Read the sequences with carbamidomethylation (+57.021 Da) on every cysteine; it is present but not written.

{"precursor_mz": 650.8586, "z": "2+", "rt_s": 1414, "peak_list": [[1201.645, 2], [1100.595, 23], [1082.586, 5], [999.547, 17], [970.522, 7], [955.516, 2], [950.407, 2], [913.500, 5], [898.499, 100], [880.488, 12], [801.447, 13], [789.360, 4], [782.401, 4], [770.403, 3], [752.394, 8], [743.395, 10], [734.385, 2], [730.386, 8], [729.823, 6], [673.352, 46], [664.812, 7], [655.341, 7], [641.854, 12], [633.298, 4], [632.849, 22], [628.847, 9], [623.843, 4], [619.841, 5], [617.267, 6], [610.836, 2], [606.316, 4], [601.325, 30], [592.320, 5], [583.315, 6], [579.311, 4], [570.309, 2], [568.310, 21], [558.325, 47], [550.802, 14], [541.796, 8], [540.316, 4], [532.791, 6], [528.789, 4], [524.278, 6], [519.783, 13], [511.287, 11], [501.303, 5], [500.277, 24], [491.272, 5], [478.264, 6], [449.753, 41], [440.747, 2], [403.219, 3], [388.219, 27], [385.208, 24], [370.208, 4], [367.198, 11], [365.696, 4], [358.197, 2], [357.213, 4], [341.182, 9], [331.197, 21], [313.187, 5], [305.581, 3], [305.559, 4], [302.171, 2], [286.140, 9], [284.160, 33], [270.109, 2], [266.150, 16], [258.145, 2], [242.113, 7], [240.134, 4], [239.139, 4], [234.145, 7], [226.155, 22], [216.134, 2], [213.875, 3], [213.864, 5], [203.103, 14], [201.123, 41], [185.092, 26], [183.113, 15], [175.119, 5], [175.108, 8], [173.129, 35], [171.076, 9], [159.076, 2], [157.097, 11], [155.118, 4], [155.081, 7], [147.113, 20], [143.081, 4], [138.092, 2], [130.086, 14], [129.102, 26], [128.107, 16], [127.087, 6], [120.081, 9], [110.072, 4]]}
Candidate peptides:
- VTTTPKN[Deamidated]GLGPSK, 0.99
Elemental formula: C56H97N15O20 | Calculated mass: 1299.7034 Da | Error: -0.6 ppm | Bond coverage: 12 of 12 | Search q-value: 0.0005 | Protein: Fibronectin (Fn1, P11276) | Location: 1664-1676 | Organism: Mus musculus | Neutral mass: 1299.703 Da | Residues whose order the peaks leave open: none
Ion assignments: 147.113: y1, 234.145: y2, 331.197: y3, 388.219: y4, 501.303: y5, 558.325: y6, 673.352: y7, 801.447: y8, 898.499: y9, 449.753: y9^2, 999.547: y10, 1100.595: y11, 550.802: y11^2, 1201.645: y12, 601.325: y12^2, 201.123: b2, 302.171: b3, 403.219: b4, 743.395: b7, 913.500: b9, 970.522: b10, 129.102: y1-H2O, 130.086: y1-NH3, 216.134: y2-H2O, 313.187: y3-H2O, 370.208: y4-H2O, 540.316: y6-H2O, 655.341: y7-H2O, 880.488: y9-H2O, 440.747: y9-H2O^2, 491.272: y10-H2O^2, 1082.586: y11-H2O, 541.796: y11-H2O^2, 592.320: y12-H2O^2, 183.113: b2-H2O, 284.160: b3-H2O, 385.208: b4-H2O, 782.401: b8-H2O, 173.129: a2, 641.854: p-H2O^2, 127.087: int(GP-CO), 155.081: int(GP), 157.097: int(PS-CO), 175.108: int(TT-CO), 185.092: int(PS), 203.103: int(TT), 226.155: int(PK), 242.113: int(GPS), 286.140: int(N[Deamidated]GL), 341.182: int(PKN[Deamidated]), 511.287: int(PKN[Deamidated]GL), 568.310: int(PKN[Deamidated]GLG)

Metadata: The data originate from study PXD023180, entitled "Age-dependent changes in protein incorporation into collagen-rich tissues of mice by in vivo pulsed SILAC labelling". The material is from Mus musculus. Experimental condition: treatment: pulsed SILAC heavy lysine diet. Enzyme used for proteolysis: trypsin. Ion dissociation was performed by HCD.